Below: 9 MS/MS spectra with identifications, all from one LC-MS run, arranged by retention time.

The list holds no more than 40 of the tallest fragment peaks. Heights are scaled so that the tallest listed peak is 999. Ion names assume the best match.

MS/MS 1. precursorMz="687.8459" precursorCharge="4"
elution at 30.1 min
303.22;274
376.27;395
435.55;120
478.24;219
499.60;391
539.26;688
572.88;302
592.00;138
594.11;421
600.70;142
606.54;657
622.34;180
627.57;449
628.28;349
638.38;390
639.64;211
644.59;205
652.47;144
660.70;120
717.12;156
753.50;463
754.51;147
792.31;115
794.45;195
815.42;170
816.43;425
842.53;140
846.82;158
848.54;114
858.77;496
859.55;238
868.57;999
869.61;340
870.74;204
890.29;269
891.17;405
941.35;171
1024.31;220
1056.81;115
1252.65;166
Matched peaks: 868.57 [b5+], 539.26 [b2+], 858.77 [b17+++], 753.50 [b4+], 816.43 [b16+++], 594.11 [y12+++], 376.27 [b1+], 499.60 [y9+++], 638.38 [b3+], 869.61 [b5+ M+1], 303.22 [y2+], 890.29 [y12++], 941.35 [y13++], 1252.65 [b9+], 754.51 [b4+ M+1]
Top hit: [+304.2054]-AYVDDTPADEM[+15.9949]K[+304.2054]AEREQR, probability 95%
Backbone bonds with an ion: 9 of 17
Measured neutral mass: 2747.354 Da

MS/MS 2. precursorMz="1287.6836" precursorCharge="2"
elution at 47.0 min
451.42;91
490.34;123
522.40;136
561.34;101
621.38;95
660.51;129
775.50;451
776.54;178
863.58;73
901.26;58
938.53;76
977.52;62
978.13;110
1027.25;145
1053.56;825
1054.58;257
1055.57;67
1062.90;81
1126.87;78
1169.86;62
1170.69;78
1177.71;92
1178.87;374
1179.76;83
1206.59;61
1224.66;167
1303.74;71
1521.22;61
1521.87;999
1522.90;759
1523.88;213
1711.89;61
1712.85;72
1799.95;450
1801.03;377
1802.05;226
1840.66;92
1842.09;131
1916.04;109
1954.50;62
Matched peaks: 1521.87 [y11+], 1053.56 [b7+], 1522.90 [y11+ M+1], 775.50 [b5+], 1799.95 [y13+], 1801.03 [y13+ M+1], 1054.58 [b7+ M+1], 776.54 [b5+ M+1], 1027.25 [b16++], 522.40 [y2+], 660.51 [b4+], 490.34 [b2+], 561.34 [b3+], 621.38 [y3+], 451.42 [y1+], 1062.90 [b17++], 938.53 [b6+], 863.58 [y5+], 1712.85 [b13+ M+1], 977.52 [b15++], 1711.89 [b13+]
Top hit: [+304.2054]-GQAVDYDGSRTQEEIVAK[+304.2054], probability 99%
Backbone bonds with an ion: 10 of 17
Measured neutral mass: 2573.353 Da

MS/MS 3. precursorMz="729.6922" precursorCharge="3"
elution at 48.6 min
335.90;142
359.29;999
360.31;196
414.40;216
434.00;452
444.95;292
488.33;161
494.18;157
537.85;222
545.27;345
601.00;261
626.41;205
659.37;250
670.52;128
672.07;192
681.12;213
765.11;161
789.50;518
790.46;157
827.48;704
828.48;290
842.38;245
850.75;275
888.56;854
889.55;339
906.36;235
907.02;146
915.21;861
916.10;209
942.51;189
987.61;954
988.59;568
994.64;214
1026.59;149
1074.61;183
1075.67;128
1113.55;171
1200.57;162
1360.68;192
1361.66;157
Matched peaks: 359.29 [y3+], 987.61 [b6+], 915.21 [b15++], 888.56 [b5+], 827.48 [y8+], 988.59 [b6+ M+1], 789.50 [b4+], 545.27 [y5+], 889.55 [b5+ M+1], 444.95 [b5++], 828.48 [y8+ M+1], 850.75 [b14++], 601.00 [y12++], 659.37 [y6+], 906.36 [y17++ or b15-H2O++], 537.85 [b7++], 414.40 [y8++], 681.12 [b10++], 626.41 [b3+], 360.31 [y3+ M+1], 1360.68 [b10+], 672.07 [b10-H2O++], 942.51 [y9+], 1074.61 [b7+], 1113.55 [y11+], 1200.57 [y12+], 488.33 [y4+], 765.11 [b12++], 1361.66 [b10+ M+1], 790.46 [b4+ M+1], 1075.67 [b7+ M+1]
Top hit: [+304.2054]-ASYYVVSGNDPANGEPSR, probability 99%
Backbone bonds with an ion: 11 of 17
Measured neutral mass: 2186.055 Da

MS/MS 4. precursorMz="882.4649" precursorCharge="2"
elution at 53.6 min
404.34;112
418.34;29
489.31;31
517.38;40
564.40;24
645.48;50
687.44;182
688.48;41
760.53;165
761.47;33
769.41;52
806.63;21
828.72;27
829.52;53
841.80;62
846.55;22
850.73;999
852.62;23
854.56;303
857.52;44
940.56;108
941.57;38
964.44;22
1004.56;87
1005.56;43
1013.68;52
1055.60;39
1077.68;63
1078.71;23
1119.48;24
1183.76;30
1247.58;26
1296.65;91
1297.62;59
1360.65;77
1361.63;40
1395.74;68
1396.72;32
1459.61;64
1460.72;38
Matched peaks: 687.44 [y7+], 760.53 [b4+], 404.34 [b1+], 1004.56 [y10+], 1360.65 [y13+], 1077.68 [b7+], 645.48 [b3+], 857.52 [y9+], 1005.56 [y10+ M+1], 688.48 [y7+ M+1], 517.38 [b2+], 1361.63 [y13+ M+1], 761.47 [b4+ M+1], 489.31 [y5+], 1247.58 [y12+], 1119.48 [y11+], 1078.71 [b7+ M+1], 964.44 [b6+]
Top hit: [+304.2054]-VLQDM[+15.9949]GLPTGAEGR, probability 99%
Backbone bonds with an ion: 8 of 13
Measured neutral mass: 1762.915 Da

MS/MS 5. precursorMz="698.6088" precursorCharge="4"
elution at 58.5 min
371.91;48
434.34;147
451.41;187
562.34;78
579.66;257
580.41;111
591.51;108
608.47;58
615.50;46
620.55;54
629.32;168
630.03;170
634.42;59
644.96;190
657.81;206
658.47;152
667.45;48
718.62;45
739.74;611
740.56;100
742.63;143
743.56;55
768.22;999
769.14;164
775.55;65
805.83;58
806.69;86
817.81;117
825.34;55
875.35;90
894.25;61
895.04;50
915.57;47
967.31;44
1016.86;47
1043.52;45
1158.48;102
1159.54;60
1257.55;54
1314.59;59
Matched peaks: 768.22 [y12++], 739.74 [y11++], 579.66 [y2+], 657.81 [b9++], 451.41 [y1+], 629.32 [b8++], 434.34 [b1+], 742.63 [y3+], 817.81 [y13++], 591.51 [y8++], 1158.48 [b7+], 875.35 [y14++], 562.34 [y2-NH3+], 1159.54 [b7+ M+1], 1314.59 [b9+], 805.83 [b12++], 608.47 [b3+], 743.56 [y3+ M+1], 1257.55 [b8+], 371.91 [y3++], 915.57 [b5+], 1043.52 [b6+]
Top hit: [+304.2054]-ESSC[+57.0215]FQDVGPQAPVGSVYQK[+304.2054], probability 99%
Backbone bonds with an ion: 11 of 19
Measured neutral mass: 2790.406 Da

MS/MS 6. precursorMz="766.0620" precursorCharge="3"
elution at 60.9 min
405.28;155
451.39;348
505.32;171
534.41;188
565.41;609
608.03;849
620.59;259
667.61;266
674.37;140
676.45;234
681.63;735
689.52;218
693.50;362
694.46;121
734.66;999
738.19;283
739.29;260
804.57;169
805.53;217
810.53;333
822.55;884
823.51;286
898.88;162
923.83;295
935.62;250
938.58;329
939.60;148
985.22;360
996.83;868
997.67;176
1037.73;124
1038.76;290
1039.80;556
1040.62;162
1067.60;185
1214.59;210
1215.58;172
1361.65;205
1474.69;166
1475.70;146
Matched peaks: 822.55 [y4+], 608.03 [b8++], 681.63 [b9++], 565.41 [y2+], 693.50 [y3+], 451.39 [y1+], 810.53 [b5+], 938.58 [b6+], 923.83 [b13++], 823.51 [y4+ M+1], 738.19 [b10++], 935.62 [y5+], 676.45 [y3-NH3+], 805.53 [y4-NH3+], 1214.59 [b8+], 1361.65 [b9+], 534.41 [b7++], 1067.60 [b7+], 1215.58 [b8+ M+1], 505.32 [b2+], 804.57 [y4-H2O+], 1474.69 [b10+], 939.60 [b6+ M+1], 1475.70 [b10+ M+1], 694.46 [y3+ M+1]
Top hit: [+304.2054]-AESFAQEM[+15.9949]FIEQNK[+304.2054], probability 99%
Backbone bonds with an ion: 10 of 13
Measured neutral mass: 2295.164 Da

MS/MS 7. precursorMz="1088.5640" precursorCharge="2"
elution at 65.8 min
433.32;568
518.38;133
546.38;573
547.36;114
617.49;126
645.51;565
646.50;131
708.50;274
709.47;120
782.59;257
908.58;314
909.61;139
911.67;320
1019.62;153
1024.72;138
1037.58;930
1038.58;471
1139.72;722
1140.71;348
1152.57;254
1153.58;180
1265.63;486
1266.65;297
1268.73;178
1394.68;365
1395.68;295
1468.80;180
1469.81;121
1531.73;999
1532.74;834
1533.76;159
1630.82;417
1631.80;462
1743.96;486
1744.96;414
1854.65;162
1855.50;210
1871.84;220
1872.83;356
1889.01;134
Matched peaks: 1531.73 [y12+], 1037.58 [y8+], 1532.74 [y12+ M+1], 1139.72 [b7+], 546.38 [b2+], 433.32 [b1+], 645.51 [b3+], 1265.63 [y10+], 1743.96 [y14+], 1038.58 [y8+ M+1], 1631.80 [b11+], 1630.82 [y13+], 1744.96 [y14+ M+1], 1394.68 [y11+], 1140.71 [b7+ M+1], 911.67 [b5+], 908.58 [y7+], 1266.65 [y10+ M+1], 1395.68 [y11+ M+1], 708.50 [y5+], 782.59 [b4+], 1152.57 [y9+], 1153.58 [y9+ M+1], 1468.80 [b10+], 1268.73 [b8+], 1019.62 [y8-H2O+], 909.61 [y7+ M+1], 1024.72 [b6+], 1889.01 [b13+], 518.38 [a2+], 646.50 [b3+ M+1], 617.49 [a3+], 1469.81 [b10+ M+1], 709.47 [y5+ M+1], 547.36 [b2+ M+1]
Top hit: [+304.2054]-QLVHELDEAEYQEIR, probability 99%
Backbone bonds with an ion: 11 of 14
Measured neutral mass: 2175.113 Da

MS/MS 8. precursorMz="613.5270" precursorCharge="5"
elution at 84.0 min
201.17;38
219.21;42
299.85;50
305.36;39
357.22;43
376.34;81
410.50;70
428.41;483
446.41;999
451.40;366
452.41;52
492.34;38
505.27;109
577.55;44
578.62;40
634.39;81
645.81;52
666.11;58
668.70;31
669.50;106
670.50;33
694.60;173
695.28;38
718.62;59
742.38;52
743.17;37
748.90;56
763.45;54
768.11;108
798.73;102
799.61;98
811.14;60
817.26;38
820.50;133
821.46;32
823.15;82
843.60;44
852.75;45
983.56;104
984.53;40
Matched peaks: 451.40 [y1+], 694.60 [y12+++], 820.50 [b5+], 505.27 [b2+], 768.11 [y14+++], 669.50 [y3+], 983.56 [b6+], 798.73 [y4+], 634.39 [b3+], 376.34 [b1+], 666.11 [b9++], 763.45 [b4+], 452.41 [y1+ M+1], 299.85 [y2++], 984.53 [b6+ M+1], 670.50 [y3+ M+1], 821.46 [b5+ M+1]
Top hit: [+304.2054]-AEEEGYFEAFK[+304.2054]NELEAFK[+304.2054], probability 99%
Backbone bonds with an ion: 11 of 17
Measured neutral mass: 3062.599 Da

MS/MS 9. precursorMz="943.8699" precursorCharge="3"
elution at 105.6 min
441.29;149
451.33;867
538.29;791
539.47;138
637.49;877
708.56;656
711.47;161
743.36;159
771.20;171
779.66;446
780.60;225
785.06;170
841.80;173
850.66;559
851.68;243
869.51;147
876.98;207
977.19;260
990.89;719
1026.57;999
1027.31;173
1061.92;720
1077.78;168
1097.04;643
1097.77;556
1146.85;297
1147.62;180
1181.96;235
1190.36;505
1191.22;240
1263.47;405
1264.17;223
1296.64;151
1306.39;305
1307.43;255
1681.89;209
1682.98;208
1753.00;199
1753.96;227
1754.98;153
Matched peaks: 637.49 [y3+], 451.33 [y1+], 538.29 [y2+], 1061.92 [b18++], 990.89 [b16++], 708.56 [y4+], 1097.04 [b19++], 850.66 [y6+], 1190.36 [b21++], 779.66 [y5+], 1146.85 [b20++], 851.68 [y6+ M+1], 1753.96 [b13+ M+1], 780.60 [y5+ M+1], 1681.89 [b12+], 1682.98 [b12+ M+1], 876.98 [b13++], 1753.00 [b13+], 841.80 [b12++], 785.06 [b11++], 1077.78 [y9+], 711.47 [b10++], 743.36 [b7-H2O+], 539.47 [y2+ M+1]
Top hit: [+42.0106]-GDQALSFLK[+304.2054]DFLAGGIAAAVSK[+304.2054], probability 99%
Backbone bonds with an ion: 10 of 21
Measured neutral mass: 2828.588 Da

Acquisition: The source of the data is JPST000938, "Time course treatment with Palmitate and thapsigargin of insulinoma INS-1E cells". Sample origin: Rattus rattus. Conditions of this sample: material: INS-1E insulinoma cells; strain: INS-1E. Protein digestion was performed with trypsin. Which instrument and fragmentation? LTQ Orbitrap Velos and CID. The fragment scans are low resolution (about ±0.5 m/z).